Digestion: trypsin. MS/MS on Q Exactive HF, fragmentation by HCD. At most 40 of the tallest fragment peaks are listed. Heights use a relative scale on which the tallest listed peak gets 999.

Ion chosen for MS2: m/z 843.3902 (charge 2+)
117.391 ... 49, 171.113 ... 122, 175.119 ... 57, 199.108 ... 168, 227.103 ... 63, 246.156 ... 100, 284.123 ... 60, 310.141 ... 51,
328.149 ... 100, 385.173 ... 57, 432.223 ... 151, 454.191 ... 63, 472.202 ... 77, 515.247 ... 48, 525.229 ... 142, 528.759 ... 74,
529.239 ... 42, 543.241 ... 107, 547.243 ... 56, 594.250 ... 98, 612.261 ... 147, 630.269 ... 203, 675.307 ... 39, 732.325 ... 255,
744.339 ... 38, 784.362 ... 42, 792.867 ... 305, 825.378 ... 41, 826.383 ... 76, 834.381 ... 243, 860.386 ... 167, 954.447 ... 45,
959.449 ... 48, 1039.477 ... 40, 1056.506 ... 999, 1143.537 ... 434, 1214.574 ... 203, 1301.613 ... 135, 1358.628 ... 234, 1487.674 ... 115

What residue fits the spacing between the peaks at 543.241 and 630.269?
The peaks are 87.028 apart, matching serine (S) with residue mass 87.032.

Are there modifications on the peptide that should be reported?
No, none to report.

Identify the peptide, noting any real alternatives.
TPEGSASPVQGQDGEAR
P(correct): 99%

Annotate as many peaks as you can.
171.11 [a2]; 175.12 [y1]; 199.11 [b2]; 227.10 [internal-PE]; 246.16 [y2]; 284.12 [internal-PEG]; 310.14 [b3-H2O]; 328.15 [b3]; 385.17 [b4]; 432.22 [y4]; 454.19 [b5-H2O]; 472.20 [b5]; 515.25 [a6]; 525.23 [b6-H2O]; 528.76 [y10^2]; 529.24 [y5-H2O]; 543.24 [b6]; 547.24 [y5]; 612.26 [b7-H2O]; 630.27 [b7]; 675.31 [y6]; 732.33 [y7]; 744.34 [y15^2]; 784.36 [y16-NH3^2]; 792.87 [y16^2]; 826.38 [b9]; 834.38 [precursor-H2O^2]; 860.39 [y8]; 954.45 [b10]; 959.45 [y9]; 1039.48 [y10-NH3]; 1056.51 [y10]; 1143.54 [y11]; 1214.57 [y12]; 1301.61 [y13]; 1358.63 [y14]; 1487.67 [y15]

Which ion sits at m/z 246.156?
The peak at m/z 246.156 belongs to y2, i.e. the last 2 residues (AR), charge 1+.

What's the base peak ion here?
mz=1056.506; ion=y10; description=the last 10 residues (PVQGQDGEAR), charge 1+